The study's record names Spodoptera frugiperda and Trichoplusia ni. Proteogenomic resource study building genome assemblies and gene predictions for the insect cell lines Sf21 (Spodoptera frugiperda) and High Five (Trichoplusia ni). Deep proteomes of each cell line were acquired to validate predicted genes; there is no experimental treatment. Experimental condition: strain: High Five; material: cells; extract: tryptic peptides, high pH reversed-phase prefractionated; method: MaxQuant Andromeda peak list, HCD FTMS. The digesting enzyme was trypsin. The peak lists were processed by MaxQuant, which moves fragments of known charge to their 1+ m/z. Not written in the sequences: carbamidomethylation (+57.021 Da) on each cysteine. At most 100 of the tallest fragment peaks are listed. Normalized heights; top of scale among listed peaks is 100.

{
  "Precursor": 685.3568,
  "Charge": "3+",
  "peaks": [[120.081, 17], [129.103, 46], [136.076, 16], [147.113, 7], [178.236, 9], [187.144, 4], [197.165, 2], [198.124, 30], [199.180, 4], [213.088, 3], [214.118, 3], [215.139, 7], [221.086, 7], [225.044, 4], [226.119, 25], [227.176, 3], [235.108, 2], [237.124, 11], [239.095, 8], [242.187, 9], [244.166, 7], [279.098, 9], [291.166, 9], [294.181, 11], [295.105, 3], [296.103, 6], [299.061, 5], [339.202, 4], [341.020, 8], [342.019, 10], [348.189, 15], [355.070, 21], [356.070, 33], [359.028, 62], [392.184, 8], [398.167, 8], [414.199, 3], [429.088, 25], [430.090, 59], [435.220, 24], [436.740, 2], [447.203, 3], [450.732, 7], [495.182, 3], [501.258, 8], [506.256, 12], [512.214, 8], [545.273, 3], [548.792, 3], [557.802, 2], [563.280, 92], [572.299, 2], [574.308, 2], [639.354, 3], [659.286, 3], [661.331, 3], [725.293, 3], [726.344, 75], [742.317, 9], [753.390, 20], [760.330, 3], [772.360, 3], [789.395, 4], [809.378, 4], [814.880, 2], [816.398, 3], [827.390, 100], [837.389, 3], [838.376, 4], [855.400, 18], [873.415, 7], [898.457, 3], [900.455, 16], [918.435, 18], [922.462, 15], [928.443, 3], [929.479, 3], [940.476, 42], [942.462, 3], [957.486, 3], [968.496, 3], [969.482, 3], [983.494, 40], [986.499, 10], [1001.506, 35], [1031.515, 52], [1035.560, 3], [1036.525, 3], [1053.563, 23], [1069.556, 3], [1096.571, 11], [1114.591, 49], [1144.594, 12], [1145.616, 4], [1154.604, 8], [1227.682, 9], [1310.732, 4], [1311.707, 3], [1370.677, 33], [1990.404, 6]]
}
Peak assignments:
mz,ion
147.11,y1
291.17,y3
348.19,y4
435.22,y5
506.26,y6
563.28,y7
726.34,y8
827.39,y9
414.20,y9^2
940.48,y10
1053.56,y11
1154.60,y12
242.19,b2
639.35,b6
753.39,b7
900.46,b8
450.73,b8^2
1001.51,b9
501.26,b9^2
1114.59,b10
557.80,b10^2
1227.68,b11
129.10,y1-H2O
545.27,y7-H2O
809.38,y9-H2O
922.46,y10-H2O
1035.56,y11-H2O
1036.53,y11-NH3
983.49,b9-H2O
1096.57,b10-H2O
548.79,b10-H2O^2
1311.71,b12-NH3
187.14,int(TL-CO)
199.18,int(LL-CO)
213.09,int(PD)
215.14,int(TL)
227.18,int(LL)
398.17,int(PDGQ)
512.21,int(PDGQN)
120.08,immonium F
136.08,immonium Y
Sequence: KLPDGQNFTLLTYGASGSGK
P(correct): 99%
Modifications: none
Formula: C91H144N24O30
Monoisotopic mass: 2053.0480 Da
Matched intensity: 56%
Backbone bonds with an ion: 14 of 19
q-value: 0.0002